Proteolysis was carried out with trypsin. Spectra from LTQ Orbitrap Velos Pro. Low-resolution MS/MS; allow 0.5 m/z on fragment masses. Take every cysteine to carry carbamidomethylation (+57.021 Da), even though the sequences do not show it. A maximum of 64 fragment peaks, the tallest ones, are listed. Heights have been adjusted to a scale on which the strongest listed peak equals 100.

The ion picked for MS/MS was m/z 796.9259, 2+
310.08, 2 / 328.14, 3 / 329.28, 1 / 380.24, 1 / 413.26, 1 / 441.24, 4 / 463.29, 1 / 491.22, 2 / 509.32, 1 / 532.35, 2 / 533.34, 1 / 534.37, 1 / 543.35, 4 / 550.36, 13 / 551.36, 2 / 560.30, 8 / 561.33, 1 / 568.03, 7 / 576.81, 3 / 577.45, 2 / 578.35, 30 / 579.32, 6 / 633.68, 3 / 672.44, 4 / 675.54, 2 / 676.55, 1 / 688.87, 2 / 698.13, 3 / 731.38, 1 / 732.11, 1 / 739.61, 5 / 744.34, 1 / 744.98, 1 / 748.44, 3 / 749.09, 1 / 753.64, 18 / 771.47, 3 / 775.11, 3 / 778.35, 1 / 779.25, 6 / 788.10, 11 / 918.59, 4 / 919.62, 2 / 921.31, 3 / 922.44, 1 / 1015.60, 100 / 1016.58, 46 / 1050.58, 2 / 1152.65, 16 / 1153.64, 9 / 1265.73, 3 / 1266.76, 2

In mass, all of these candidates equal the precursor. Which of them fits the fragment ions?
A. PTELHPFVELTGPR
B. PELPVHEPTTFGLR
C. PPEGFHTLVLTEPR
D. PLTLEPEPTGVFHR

A, which is PTELHPFVELTGPR. Matched b and y ions by option: 18 for A, 3 for B, 2 for C and 1 for D.

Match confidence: confident
Identified fragments: 328.14 (b3+); 441.24 (b4+); 543.35 (y5+); 550.36 (a5+); 560.30 (b5-H2O+); 561.33 (b5-H2O+ M+1); 568.03 (y10-H2O++); 576.81 (y10++); 578.35 (b5+); 579.32 (b5+ M+1); 633.68 (y11++); 672.44 (y6+); 675.54 (b6+); 676.55 (b6+ M+1); 698.13 (y12++); 739.61 (y13-H2O++); 748.44 (y13++); 771.47 (y7+); 788.10 (parent-H2O++); 918.59 (y8+); 919.62 (y8+ M+1); 1015.60 (y9+); 1016.58 (y9+ M+1); 1050.58 (b9+); 1152.65 (y10+); 1153.64 (y10+ M+1); 1265.73 (y11+); 1266.76 (y11+ M+1)